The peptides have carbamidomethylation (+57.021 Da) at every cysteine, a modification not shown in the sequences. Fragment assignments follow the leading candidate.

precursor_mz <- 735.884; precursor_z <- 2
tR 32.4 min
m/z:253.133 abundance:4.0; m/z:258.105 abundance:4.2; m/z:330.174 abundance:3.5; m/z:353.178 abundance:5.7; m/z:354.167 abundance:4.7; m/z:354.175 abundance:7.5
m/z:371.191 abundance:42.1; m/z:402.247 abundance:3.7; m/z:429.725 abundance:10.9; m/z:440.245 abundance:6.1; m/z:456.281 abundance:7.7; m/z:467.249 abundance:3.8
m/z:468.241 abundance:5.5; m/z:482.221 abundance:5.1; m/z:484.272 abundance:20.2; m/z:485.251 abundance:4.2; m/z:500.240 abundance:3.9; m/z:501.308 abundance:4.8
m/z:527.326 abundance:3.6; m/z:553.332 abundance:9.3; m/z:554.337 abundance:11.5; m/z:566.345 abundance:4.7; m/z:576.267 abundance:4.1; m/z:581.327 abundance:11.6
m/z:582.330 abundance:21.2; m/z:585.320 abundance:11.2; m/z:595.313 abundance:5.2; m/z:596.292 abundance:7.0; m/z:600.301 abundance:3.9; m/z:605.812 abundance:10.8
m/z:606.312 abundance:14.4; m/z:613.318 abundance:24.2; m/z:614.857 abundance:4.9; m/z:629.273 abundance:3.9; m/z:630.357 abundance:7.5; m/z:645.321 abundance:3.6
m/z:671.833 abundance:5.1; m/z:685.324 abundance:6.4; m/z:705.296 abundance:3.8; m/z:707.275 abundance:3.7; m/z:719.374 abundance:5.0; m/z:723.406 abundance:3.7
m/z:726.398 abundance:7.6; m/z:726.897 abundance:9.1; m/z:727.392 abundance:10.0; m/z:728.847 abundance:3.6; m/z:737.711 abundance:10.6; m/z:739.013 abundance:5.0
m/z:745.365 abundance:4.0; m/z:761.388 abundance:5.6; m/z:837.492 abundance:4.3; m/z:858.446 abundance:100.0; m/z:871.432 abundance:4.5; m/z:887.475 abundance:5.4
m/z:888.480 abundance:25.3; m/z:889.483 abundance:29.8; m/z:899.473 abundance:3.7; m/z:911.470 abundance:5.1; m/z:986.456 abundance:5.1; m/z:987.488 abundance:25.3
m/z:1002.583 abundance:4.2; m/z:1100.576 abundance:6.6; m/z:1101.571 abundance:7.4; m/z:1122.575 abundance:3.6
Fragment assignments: 402.247 y3, 501.308 y4, 630.357 y5, 761.388 y6, 858.446 y7, 429.725 y7^2, 987.488 y8, 1100.576 y9, 371.191 b3, 484.272 b4, 613.318 b5, 485.251 y8-18^2, 605.812 y10-18^2, 606.312 y10-17^2, 353.178 b3-18, 354.167 b3-17, 467.249 b4-17, 595.313 b5-18, 596.292 b5-17, 456.281 a4, 585.320 a5, 258.105 int EQ, 468.241 int QLEP, 1101.571 y9 13C
Leading candidate: LEQLEPMEVVQR
Confidence: 99%
Molecular formula: C63H107N17O21S
Monoisotopic mass: 1469.7548 Da
Matched intensity: 55%
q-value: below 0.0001
From protein: Cysteine--tRNA ligase (cysS, A0ABY0LMX5)
Measured neutral mass: 1469.753 Da

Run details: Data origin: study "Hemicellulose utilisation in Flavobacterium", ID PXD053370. Sample source (organism): Flavobacterium sp. F52. Recorded for this sample: material: whole cells; medium: minimal A medium with glucose. Proteins were proteolysed with trypsin. Tandem mass spectra were obtained on Orbitrap Fusion.